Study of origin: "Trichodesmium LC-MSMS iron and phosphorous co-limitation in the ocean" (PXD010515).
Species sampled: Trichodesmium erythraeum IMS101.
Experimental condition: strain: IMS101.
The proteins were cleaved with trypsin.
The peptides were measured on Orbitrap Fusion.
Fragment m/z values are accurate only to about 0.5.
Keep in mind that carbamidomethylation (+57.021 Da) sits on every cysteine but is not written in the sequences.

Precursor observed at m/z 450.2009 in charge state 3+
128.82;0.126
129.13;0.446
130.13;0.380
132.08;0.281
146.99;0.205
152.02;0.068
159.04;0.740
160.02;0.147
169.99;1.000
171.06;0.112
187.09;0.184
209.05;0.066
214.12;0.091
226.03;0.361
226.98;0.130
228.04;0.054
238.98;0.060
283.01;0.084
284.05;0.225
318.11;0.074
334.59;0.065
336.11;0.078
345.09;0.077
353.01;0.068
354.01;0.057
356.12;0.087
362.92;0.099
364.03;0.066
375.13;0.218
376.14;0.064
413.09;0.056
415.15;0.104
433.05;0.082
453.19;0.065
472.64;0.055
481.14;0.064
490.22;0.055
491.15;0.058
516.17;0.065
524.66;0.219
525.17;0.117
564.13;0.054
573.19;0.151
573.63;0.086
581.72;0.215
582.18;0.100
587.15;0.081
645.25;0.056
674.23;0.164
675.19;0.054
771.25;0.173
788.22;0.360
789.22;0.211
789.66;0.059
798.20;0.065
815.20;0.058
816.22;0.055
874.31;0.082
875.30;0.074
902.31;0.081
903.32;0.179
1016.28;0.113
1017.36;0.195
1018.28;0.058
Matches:
1. WNSGREEDGGNK, 0.99
Mods: none; Precursor mass error: +0.4 ppm; Explained intensity: 28%; Bonds covered: 7 of 11
Labelled peaks: 129.13 y1-H2O; 146.99 y1; 159.04 immonium W; 283.01 b2-H2O; 284.05 b2-NH3; 318.11 y3; 375.13 y4; 376.14 y4 13C; 481.14 y9++; 490.22 y5; 524.66 y10++; 581.72 y11++